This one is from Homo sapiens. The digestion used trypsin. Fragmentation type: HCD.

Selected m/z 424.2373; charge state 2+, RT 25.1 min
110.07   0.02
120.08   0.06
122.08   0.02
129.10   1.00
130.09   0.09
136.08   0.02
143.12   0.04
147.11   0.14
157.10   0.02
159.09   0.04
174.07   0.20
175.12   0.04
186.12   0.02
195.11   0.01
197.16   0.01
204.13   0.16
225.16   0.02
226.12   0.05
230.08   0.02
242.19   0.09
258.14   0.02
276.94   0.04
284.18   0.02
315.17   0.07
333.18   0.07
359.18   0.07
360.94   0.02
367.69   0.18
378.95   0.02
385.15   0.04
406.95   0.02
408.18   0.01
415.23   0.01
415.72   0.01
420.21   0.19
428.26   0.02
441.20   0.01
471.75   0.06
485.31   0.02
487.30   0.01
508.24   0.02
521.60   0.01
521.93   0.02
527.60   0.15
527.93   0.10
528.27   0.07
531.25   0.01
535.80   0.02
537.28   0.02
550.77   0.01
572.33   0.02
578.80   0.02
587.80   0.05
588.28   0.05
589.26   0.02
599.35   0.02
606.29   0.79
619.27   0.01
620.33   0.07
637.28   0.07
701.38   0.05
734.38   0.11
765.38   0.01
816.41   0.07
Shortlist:
  LKWSEGK (very high, 99%)
Modified residues: none; Elemental formula: C39H62N10O11; Monoisotopic mass: 846.4600 Da; Source protein: Rho GTPase-activating protein 19 (ARHGAP19, Q14CB8); Taxon: Homo sapiens; Residues whose order the peaks leave open: none
Fragment annotation:
147.11: y1
204.13: y2
333.18: y3
420.21: y4
606.29: y5
734.38: y6
367.69: y6++
242.19: b2
428.26: b3
129.10: y1-H2O
130.09: y1-NH3
186.12: y2-H2O
315.17: y3-H2O
588.28: y5-H2O
589.26: y5-NH3
359.18: y6-NH3++
225.16: b2-NH3
415.23: parent-H2O++
415.72: parent-NH3++
159.09: immonium W